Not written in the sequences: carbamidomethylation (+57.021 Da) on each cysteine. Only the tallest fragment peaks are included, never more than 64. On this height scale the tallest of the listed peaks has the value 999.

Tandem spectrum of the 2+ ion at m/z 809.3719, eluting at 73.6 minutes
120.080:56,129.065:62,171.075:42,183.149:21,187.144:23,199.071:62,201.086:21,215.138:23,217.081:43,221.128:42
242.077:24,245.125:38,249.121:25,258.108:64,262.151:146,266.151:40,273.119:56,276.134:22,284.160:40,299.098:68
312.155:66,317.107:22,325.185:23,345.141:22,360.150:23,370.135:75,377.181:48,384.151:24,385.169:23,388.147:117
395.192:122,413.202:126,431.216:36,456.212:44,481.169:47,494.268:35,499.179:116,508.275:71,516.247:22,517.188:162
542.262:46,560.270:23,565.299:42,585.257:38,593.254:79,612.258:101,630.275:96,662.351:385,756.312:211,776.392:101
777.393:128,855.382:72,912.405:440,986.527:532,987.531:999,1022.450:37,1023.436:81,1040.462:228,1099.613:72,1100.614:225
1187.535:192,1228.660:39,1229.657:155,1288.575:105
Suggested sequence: ESLTFQGVYSEDSR (confidence 99%)
PTMs: none; Elemental formula: C69H104N18O27; Mass error: -1.6 ppm; Cleavages seen: 10 of 13; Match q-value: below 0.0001; Taxon: Bacillus subtilis; Measured neutral mass: 1616.729 Da
Matched peaks: 120.08 immonium F, 199.07 b2-H2O, 217.08 b2, 245.13 y2-NH3, 262.15 y2, 312.16 b3-H2O, 360.15 y3-NH3, 377.18 y3, 413.20 b4-H2O, 431.22 b4, 560.27 b5-H2O, 585.26 y10-H2O++, 593.25 y5, 756.31 y6, 855.38 y7, 912.41 y8, 1022.45 y9-H2O, 1023.44 y9-NH3, 1040.46 y9, 1187.54 y10, 1288.58 y11
Apparently also in the isolation window: DGSGAELPINPGPTYK, charge 2, m/z 808.40; its peaks: 317.11 b4, 388.15 b5, 508.28 y4, 517.19 b6, 565.30 y5, 630.28 b7, 662.35 y6, 776.39 y7, 986.53 y9, 1099.61 y10, 1228.66 y11

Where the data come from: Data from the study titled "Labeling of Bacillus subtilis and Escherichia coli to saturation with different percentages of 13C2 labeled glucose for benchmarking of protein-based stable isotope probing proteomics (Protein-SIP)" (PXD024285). Organisms in this study: Escherichia coli and Bacillus subtilis subsp. subtilis 6051-HGW. Cell pellets lysed in SDS/DTT buffer at 95 °C, FASP tryptic digestion; 400-800 ng peptides on C18 precolumn and 50 cm PepMap C18 column, 140 min gradient, Q Exactive Plus, MS1 resolution 70,000, data-dependent MS/MS. Experimental condition: strain: ATCC 6051; material: cells; medium: Bacillus minimal medium with glucose; treatment: glucose-2-13C labeling; dose: 0% 13C2 glucose (natural abundance). The protease used was trypsin. Measured on Q Exactive Plus (HCD).